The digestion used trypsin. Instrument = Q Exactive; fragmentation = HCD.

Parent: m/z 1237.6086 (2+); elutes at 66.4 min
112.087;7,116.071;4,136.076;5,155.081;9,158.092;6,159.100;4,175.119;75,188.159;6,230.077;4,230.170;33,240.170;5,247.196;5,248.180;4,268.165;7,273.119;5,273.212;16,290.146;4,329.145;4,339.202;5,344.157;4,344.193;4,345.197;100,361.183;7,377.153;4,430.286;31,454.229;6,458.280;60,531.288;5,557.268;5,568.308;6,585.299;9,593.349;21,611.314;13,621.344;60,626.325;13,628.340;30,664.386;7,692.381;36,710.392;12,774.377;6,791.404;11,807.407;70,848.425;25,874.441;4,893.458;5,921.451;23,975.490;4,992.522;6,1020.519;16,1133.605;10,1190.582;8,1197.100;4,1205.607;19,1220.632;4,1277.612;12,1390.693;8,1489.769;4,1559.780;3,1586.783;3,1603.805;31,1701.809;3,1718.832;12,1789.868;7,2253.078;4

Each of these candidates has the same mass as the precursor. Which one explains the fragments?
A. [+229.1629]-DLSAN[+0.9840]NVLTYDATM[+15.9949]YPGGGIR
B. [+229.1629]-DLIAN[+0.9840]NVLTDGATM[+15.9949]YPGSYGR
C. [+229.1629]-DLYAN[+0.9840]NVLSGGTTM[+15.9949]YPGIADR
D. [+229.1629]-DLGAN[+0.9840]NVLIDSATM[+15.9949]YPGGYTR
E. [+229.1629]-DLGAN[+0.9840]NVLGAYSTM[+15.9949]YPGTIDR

It is C, [+229.1629]-DLYAN[+0.9840]NVLSGGTTM[+15.9949]YPGIADR. Matches among the b and y ions: 3 for A, 3 for B, 15 for C, 3 for D and 4 for E.

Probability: 0.98
Peak assignments:
mz,ion
175.119,y(1)
290.146,y(2)
361.183,y(3)
531.288,y(5)
628.340,y(6)
791.404,y(7)
345.197,b(1)
458.280,b(2)
621.344,b(3)
692.381,b(4)
807.407,b(5)
921.451,b(6)
1020.519,b(7)
1133.605,b(8)
1220.632,b(9)
158.092,y(1)-NH3
273.119,y(2)-NH3
344.157,y(3)-NH3
611.314,y(6)-NH3
774.377,y(7)-NH3
874.441,y(8)-CH4SO
975.490,y(9)-CH4SO
1190.582,y(12)-CH4SO
1277.612,y(13)-CH4SO
1390.693,y(14)-CH4SO
1489.769,y(15)-CH4SO
1603.805,y(16)-CH4SO
1718.832,y(17)-CH4SO
1789.868,y(18)-CH4SO
430.286,a(2)
593.349,a(3)
664.386,a(4)
893.458,a(6)
992.522,a(7)
1205.607,precursor-CH4SO^2
155.081,internal PG
230.077,internal N[+0.9840]N
268.165,internal PGI
329.145,internal N[+0.9840]NV
339.202,internal PGIA
454.229,internal PGIAD
112.087,immonium R-NH3
136.076,immonium Y
230.170,tag ion